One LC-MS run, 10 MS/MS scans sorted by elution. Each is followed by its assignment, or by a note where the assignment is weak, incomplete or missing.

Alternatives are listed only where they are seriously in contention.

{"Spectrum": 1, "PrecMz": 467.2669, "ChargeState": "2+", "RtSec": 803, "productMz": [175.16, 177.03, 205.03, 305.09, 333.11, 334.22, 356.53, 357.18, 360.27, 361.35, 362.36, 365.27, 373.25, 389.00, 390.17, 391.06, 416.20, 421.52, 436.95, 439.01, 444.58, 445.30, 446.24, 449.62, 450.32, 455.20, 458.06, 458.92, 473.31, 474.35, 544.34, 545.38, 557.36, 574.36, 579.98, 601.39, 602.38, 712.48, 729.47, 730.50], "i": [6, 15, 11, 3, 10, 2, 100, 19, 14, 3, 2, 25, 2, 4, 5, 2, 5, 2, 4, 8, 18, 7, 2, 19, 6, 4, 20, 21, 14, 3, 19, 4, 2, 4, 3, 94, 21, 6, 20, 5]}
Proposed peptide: GFQGAIK[+57.0215]R
Estimated probability: 0.90
Error: +0.1 ppm
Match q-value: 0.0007
Residues the ladder does not order: G1-F2
Peaks accounted for: 601.39 [y5]; 365.27 [y6^2]; 602.38 [y5 isotope]; 729.47 [y6]; 458.06 [precursor-H2O^2]; 544.34 [y4]; 177.03 [a2]; 473.31 [y3]; 360.27 [y2]; 205.03 [b2]; 333.11 [b3]; 712.48 [y6-NH3]; 175.16 [y1]; 390.17 [b4]; 730.50 [y6 isotope]; 545.38 [y4 isotope]; 574.36 [b6]; 305.09 [a3]; 474.35 [y3 isotope]; 361.35 [y2 isotope]; 557.36 [b6-NH3]; 373.25 [b4-NH3]

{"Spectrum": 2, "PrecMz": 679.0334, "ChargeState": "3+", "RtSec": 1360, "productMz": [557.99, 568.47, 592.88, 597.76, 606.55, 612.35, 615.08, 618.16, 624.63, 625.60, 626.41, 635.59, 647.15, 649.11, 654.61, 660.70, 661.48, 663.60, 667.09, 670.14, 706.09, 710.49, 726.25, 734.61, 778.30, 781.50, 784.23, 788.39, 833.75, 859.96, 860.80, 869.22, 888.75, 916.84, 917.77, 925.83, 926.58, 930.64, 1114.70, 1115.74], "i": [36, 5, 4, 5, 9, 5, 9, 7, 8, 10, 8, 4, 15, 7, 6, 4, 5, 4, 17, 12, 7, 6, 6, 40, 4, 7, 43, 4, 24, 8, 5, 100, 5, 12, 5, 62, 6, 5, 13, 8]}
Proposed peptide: [+57.0215]-KIAVVGYGSQGHAHAQNLK
Estimated probability: 0.50
Lower-ranked matches: K[+57.0215]IAVVGYGSQGHAHAQNLK [0.40]
Peaks accounted for for the first candidate: 869.22 [y17^2]; 925.83 [y18^2]; 784.23 [y15^2]; 734.61 [y14^2]; 833.75 [y16^2]; 916.84 [y18-H2O^2]; 625.60 [b6]; 624.63 [y12^2]; 706.09 [y13^2]; 781.50 [y7]; 710.49 [y6]; 568.47 [b5]; 888.75 [b17^2]; 788.39 [b7]; 663.60 [b13^2]

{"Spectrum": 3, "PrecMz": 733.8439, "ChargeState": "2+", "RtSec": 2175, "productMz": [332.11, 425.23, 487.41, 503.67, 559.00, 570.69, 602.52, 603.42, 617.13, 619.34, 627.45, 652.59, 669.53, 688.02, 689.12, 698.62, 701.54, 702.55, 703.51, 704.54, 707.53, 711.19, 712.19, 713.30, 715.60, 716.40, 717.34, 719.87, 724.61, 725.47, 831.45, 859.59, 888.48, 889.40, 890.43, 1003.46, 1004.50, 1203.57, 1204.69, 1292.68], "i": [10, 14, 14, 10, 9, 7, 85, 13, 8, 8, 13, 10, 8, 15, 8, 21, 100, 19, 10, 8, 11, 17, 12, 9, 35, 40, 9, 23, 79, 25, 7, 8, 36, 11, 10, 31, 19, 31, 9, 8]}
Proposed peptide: YVSIDGGM[+15.9949]SDHIR with an M+1 precursor
Estimated probability: 0.99
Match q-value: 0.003
Residues the ladder does not order: Y1-V2, G7-M8, S9-D10, H11-R13
Peaks accounted for: 602.52 [y11^2]; 724.61 [precursor-H2O^2]; 888.48 [y8]; 1003.46 [y9]; 1203.57 [y11]; 1004.50 [y9 isotope]; 425.23 [y3]; 627.45 [y5]; 889.40 [y8 isotope]; 332.11 [b3-H2O]; 559.00 [y10^2]; 1204.69 [y11 isotope]; 831.45 [y7]

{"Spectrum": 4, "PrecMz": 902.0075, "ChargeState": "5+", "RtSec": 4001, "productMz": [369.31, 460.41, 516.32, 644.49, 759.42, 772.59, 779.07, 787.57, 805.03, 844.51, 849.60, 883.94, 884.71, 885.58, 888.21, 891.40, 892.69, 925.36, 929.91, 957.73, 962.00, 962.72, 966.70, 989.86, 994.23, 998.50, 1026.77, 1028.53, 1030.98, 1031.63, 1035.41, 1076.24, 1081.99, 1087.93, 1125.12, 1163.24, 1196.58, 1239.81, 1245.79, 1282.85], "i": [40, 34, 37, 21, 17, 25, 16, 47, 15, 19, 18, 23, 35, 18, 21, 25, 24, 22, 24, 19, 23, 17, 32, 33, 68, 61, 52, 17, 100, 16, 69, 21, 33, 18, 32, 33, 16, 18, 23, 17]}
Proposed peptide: QSIDTNSHQDHTEDVEKDQSELEHQDTIENTEQQFPPR with an M+1 precursor
Estimated probability: 0.55
Peaks accounted for: 369.31 [y3]; 516.32 [y4]; 1081.99 [y27^3]; 966.70 [y24^3]; 772.59 [y6]; 1245.79 [y10]; 644.49 [y5]; 1087.93 [b28^3]; 805.03 [b14^2]

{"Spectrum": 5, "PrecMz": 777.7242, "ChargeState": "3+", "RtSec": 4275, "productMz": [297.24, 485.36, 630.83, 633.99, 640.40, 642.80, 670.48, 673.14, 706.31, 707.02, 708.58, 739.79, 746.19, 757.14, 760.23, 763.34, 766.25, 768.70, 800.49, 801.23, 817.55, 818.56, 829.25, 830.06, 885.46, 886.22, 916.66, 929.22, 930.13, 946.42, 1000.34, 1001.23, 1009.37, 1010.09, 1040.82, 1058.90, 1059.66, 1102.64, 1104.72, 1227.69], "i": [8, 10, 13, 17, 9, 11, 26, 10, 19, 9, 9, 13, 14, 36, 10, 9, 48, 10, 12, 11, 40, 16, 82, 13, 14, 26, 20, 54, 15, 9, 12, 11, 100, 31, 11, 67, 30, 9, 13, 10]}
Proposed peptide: [+57.0215]-GTVC[+57.0215]SLGSHDGVGMVFGKPIAGK
Estimated probability: 0.65
Peaks accounted for: 1009.37 [y20^2]; 829.25 [y17^2]; 1058.90 [y21^2]; 929.22 [y19^2]; 817.55 [y8]; 757.14 [y15^2]; 670.48 [y7]; 916.66 [y9]; 706.31 [y21^3]; 633.99 [b13-H2O^2]; 818.56 [y8 isotope]; 885.46 [y18^2]; 1104.72 [y11]; 630.83 [y13^2]; 739.79 [y22^3]; 800.49 [y16^2 or y8-NH3]; 642.80 [b13^2]; 485.36 [y5]; 1227.69 [b12]; 673.14 [y20^3]; 708.58 [b14^2]; 297.24 [b3-H2O]

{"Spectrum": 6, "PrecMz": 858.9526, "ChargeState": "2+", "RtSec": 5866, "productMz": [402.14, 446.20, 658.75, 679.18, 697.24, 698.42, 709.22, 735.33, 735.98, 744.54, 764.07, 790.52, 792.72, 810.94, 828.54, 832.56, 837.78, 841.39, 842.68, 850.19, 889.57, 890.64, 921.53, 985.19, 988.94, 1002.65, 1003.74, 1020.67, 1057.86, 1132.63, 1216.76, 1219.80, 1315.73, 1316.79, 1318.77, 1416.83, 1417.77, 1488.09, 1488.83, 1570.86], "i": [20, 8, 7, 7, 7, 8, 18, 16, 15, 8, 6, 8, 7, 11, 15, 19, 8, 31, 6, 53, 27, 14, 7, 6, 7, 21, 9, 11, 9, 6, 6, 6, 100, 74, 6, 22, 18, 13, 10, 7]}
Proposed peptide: [+57.0215]-TAATPSEIGSTLIEAAK
Estimated probability: 0.35
Peaks accounted for: 1315.73 [y13]; 1316.79 [y13 isotope]; 850.19 [precursor-H2O^2]; 889.57 [y9]; 1416.83 [y14]; 1002.65 [y10]; 402.14 [b4]; 832.56 [y8]; 1417.77 [y14 isotope]; 709.22 [y14^2]; 828.54 [b8]; 890.64 [y9 isotope]; 1003.74 [y10 isotope]; 744.54 [y15^2]; 1570.86 [b16]; 697.24 [b7-H2O]

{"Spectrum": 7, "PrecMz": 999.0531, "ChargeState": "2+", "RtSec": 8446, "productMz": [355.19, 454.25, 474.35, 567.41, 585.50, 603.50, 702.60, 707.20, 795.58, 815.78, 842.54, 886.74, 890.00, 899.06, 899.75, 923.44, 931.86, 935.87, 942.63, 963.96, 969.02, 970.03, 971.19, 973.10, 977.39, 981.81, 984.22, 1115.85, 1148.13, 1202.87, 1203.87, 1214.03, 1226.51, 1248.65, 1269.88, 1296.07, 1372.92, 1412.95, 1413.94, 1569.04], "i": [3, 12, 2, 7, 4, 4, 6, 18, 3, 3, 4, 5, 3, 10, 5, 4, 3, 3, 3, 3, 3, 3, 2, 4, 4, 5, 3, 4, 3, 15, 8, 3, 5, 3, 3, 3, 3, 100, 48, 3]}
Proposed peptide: ISLN[+0.9840]GVPISNDAIVELVSR
Estimated probability: 0.95
Error: +3.8 ppm
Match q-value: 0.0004
Residues the ladder does not order: G5-V6, P7-I8, N10-D11, L16-R19
Peaks accounted for: 1412.95 [y13]; 1413.94 [y13 isotope]; 707.20 [y13^2]; 1202.87 [y11]; 899.06 [y17^2]; 1203.87 [y11 isotope]; 567.41 [b6-H2O]; 702.60 [y6]; 886.74 [y8]; 1115.85 [y10]; 603.50 [y5]; 842.54 [y16^2]; 942.63 [y18^2]; 1569.04 [y15]; 815.78 [y7]; 795.58 [b8]; 474.35 [y4]

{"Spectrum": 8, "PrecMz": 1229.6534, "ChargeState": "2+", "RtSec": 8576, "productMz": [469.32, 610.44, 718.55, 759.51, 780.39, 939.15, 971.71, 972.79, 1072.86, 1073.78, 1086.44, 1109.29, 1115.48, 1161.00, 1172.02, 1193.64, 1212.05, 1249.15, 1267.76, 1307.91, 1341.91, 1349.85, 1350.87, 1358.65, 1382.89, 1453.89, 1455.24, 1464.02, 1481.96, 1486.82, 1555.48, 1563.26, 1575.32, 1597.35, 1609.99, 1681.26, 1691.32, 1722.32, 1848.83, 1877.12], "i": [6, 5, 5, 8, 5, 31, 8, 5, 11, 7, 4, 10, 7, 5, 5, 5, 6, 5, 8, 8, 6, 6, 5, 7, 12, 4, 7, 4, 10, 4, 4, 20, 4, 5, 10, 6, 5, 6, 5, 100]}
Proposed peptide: [+57.0215]-AIAVGIPGIQVDGMDALAVYQATK
Estimated probability: 0.35
Peaks accounted for: 1877.12 [y18]; 939.15 [y18^2]; 1382.89 [y13]; 1481.96 [y14]; 1109.29 [y22^2]; 1609.99 [y15]; 1267.76 [y12]; 469.32 [b5]; 718.55 [b8-H2O]; 780.39 [y7]; 1193.64 [y11-NH3]; 610.44 [y5]; 1464.02 [y14-H2O]

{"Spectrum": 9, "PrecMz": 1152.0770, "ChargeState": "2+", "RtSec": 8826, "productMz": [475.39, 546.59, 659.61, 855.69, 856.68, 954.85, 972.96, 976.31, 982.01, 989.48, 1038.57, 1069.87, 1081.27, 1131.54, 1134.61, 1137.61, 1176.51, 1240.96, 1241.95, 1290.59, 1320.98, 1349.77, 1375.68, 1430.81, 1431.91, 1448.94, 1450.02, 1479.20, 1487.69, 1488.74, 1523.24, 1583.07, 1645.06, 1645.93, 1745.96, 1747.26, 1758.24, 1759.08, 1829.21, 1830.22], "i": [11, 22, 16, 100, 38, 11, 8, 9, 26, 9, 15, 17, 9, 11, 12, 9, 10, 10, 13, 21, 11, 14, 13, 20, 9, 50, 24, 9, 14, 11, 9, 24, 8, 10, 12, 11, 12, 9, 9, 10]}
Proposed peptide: DLLSEYDFPGD[-18.0106]DVPVIAGSALK
Estimated probability: 0.20
Lower-ranked matches: DLLSEYD[-18.0106]FPGDDVPVIAGSALK [0.10]
Peaks accounted for for the first candidate: 855.69 [y9]; 1448.94 [b13]; 856.68 [y9 isotope]; 1583.07 [y16]; 546.59 [y6]; 1430.81 [b13-H2O]; 1069.87 [y11]; 659.61 [y7]; 1349.77 [b12]; 1745.96 [y17]; 954.85 [y10]; 475.39 [y5]; 1320.98 [y14]; 1645.93 [b15 isotope]; 1830.22 [b17 isotope]; 1137.61 [b10]; 1431.91 [b13-H2O isotope]; 1829.21 [b17]; 1645.06 [b15]; 972.96 [y19-H2O^2]

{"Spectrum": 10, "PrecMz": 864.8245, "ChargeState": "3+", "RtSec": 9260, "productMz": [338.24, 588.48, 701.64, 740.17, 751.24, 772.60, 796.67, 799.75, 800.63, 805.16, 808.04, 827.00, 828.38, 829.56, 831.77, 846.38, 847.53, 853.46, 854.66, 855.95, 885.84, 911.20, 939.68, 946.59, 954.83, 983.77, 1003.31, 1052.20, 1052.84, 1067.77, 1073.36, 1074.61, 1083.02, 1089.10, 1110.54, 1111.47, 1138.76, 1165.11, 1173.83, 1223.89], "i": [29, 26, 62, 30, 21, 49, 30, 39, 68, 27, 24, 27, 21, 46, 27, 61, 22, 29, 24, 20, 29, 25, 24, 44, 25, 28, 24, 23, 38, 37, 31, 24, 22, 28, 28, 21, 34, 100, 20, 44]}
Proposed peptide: [+57.0215]-KVVQDQIALAINEEVLALEAAGIK
Estimated probability: 0.45
Lower-ranked matches: K[+57.0215]VVQDQIALAINEEVLALEAAGIK [0.10]; KVVQD[+57.0215]QIALAINEEVLALEAAGIK [0.05]
Peaks accounted for for the first candidate: 701.64 [y7]; 772.60 [y8]; 1223.89 [b23^2]; 946.59 [b17^2]; 1052.84 [b9]; 1067.77 [b19^2]; 1138.76 [b21^2]; 885.84 [y9]; 983.77 [y19^2]; 805.16 [b14^2]; 588.48 [y6]; 1003.31 [b18^2]; 939.68 [b8]

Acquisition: Species of origin: Staphylococcus aureus subsp. aureus str. Newman. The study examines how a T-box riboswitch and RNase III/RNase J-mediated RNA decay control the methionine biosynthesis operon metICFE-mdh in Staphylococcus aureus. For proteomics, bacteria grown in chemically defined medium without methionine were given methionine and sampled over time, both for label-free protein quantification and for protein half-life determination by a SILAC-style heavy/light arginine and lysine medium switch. The sample: strain: Newman; material: cells; medium: chemically defined medium without methionine; treatment: methionine addition after methionine deprivation; dose: 10 mM methionine; time: 60 min after methionine addition; method: Orbitrap Elite, label-free. The sample was digested using trypsin. How were the ions fragmented? By CID. Fragment tolerance: 0.5 m/z.